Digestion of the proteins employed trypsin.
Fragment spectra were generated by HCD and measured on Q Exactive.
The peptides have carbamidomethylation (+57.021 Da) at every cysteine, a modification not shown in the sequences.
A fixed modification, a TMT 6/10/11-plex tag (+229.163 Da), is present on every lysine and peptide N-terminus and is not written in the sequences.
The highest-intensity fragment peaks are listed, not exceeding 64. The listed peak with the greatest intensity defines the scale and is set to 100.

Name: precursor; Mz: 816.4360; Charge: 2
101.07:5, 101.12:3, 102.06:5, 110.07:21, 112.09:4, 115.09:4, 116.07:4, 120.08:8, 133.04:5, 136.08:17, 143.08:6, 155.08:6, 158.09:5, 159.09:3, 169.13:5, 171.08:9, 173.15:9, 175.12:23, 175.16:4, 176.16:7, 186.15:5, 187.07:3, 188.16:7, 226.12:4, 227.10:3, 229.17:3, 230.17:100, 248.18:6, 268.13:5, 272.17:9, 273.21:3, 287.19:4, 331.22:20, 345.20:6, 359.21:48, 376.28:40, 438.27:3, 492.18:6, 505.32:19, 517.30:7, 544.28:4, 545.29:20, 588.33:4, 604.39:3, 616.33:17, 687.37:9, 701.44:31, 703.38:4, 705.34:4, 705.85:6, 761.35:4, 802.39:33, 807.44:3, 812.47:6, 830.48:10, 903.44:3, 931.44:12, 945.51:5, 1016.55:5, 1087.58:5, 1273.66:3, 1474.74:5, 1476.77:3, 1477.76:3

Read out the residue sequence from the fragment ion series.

Precursor (2+) at m/z 816.4360: neutral mass 1630.857 Da.

y-ion series, C-terminus onward, starting at 19.018 (water plus a proton):
y1 376.28: +357.26 = K(+229.16)
y2 505.32: +129.04 = E
y3 604.39: +99.07 = V
y4 701.44: +97.05 = P
y5 830.48: +129.04 = E
y6 945.51: +115.03 = D
y7 1016.55: +71.04 = A
y8 1087.58: +71.03 = A
y9 1273.66: +186.08 = W
From the last y ion up to MH+: 358.20 = E with the terminal +229.16

From a start of one proton (1.007), the b ions read from the N-terminal end:
b1 359.21: +358.20 = E with the terminal +229.16
b2 545.29: +186.08 = W
b3 616.33: +71.04 = A
b4 687.37: +71.04 = A
b5 802.39: +115.02 = D
b6 931.44: +129.05 = E

Peptide match EWAADEPVEK; calc. mass 1630.861 Da.

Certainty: 99%
Interpreted peaks: 102.06 [immonium E] | 115.09 [internal-AA-CO] | 143.08 [internal-AA] | 159.09 [immonium W] | 187.07 [internal-AD] | 227.10 [internal-EP] | 230.17 [whole tag] | 331.22 [a1] | 359.21 [b1] | 376.28 [y1] | 505.32 [y2] | 517.30 [a2] | 545.29 [b2] | 588.33 [a3] | 604.39 [y3] | 616.33 [b3] | 687.37 [b4] | 701.44 [y4] | 802.39 [b5] | 807.44 [parent-H2O++] | 812.47 [y5-H2O] | 830.48 [y5] | 903.44 [a6] | 931.44 [b6] | 945.51 [y6] | 1016.55 [y7] | 1087.58 [y8] | 1273.66 [y9]